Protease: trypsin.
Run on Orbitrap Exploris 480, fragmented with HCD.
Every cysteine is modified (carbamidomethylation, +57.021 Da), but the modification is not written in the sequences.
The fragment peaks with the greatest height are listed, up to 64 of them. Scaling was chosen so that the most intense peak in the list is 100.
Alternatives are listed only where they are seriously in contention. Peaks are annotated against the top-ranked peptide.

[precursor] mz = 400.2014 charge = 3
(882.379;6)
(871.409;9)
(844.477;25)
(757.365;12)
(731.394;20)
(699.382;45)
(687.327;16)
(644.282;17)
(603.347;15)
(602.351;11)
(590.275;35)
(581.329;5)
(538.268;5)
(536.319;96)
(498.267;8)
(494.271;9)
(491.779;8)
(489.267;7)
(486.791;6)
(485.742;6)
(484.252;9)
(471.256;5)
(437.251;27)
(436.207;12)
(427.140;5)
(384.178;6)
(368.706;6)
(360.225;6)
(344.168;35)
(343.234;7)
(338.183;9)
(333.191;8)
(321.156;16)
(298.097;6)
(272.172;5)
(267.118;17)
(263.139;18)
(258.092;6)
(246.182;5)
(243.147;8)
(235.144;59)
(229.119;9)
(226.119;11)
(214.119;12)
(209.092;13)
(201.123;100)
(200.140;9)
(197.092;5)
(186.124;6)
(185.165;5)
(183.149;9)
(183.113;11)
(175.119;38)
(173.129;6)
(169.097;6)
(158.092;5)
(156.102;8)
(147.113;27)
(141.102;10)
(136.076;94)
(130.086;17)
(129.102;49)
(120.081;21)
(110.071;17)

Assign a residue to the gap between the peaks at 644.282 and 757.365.
The two peaks differ by 113.083; this matches leucine or isoleucine (L/I), residue mass 113.084.

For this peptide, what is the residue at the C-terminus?
K, lysine.

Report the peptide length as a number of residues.
It contains 10 residues.

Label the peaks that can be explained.
a(2) = 201.123; y(1)-H2O = 129.102; y(1) = 147.113; H immonium = 110.071; y(1)-NH3 = 130.086; y(5) = 644.282; y(7)^2+ = 436.207; y(6) = 757.365; y(4) = 484.252; b(2) = 229.119; y(7) = 871.409; y(2)-H2O = 200.140; y(8)^2+ = 485.742; int(CHE) = 427.140

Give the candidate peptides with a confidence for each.
DIVNLCHEAK - 99%

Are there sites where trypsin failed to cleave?
Zero missed sites.

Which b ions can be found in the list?
b2.

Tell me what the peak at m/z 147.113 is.
Identity of m/z 147.113: y(1) - the last residue (K), charge 1+.

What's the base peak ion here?
m/z 201.123 is a(2): the first 2 residues (DI), charge 1+, minus CO.